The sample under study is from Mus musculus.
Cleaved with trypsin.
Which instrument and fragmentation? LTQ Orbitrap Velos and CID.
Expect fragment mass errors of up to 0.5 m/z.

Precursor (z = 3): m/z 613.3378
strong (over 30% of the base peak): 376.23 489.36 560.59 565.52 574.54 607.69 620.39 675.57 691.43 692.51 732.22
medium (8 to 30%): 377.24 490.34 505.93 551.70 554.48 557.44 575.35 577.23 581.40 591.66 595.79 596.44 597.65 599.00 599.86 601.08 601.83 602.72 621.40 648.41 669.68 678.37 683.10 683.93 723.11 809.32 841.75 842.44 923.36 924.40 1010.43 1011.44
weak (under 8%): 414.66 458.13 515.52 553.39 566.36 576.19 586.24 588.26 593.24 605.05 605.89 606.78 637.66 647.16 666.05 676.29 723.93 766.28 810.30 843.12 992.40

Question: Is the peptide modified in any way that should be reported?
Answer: Yes, the peptide is modified: a TMT 6/10/11-plex tag on the N-terminus and a TMT 6/10/11-plex tag on K12.

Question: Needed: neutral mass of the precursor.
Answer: 1836.992 Da, i.e. (m/z − 1.00728) × 3.

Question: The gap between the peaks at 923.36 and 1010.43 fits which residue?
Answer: The gap comes to 87.07. The residue that fits is serine (S), residue mass 87.03.

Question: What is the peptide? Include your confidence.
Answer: (+229.16)-MFGLMNSHAMLK(+229.16)
Estimated confidence: very strong
Not ruled out: nothing close

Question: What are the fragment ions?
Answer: y1 376.23, y2 489.36, y3 620.39, y4 691.43, y7(2+) 515.52, y10(2+) 666.05, b4 678.37, b5 809.32, b6 923.36, b7 1010.43, b7(2+) 505.93, b8(2+) 574.54, b10(2+) 675.57, b11(2+) 732.22, prec-H2O(3+) 607.69, y1 13C 377.24, y2 13C 490.34, y3 13C 621.40, b5 13C 810.30

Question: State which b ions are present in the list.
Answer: b4, b5, b6, b7, b8, b10 and b11.

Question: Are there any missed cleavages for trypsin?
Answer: No, none.

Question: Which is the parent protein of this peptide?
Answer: Basement membrane-specific heparan sulfate proteoglycan core protein (Hspg2, Q05793), residues 2481 to 2492.

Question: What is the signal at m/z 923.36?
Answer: m/z 923.36 represents b6, namely the first 6 residues (MFGLMN), charge 1+.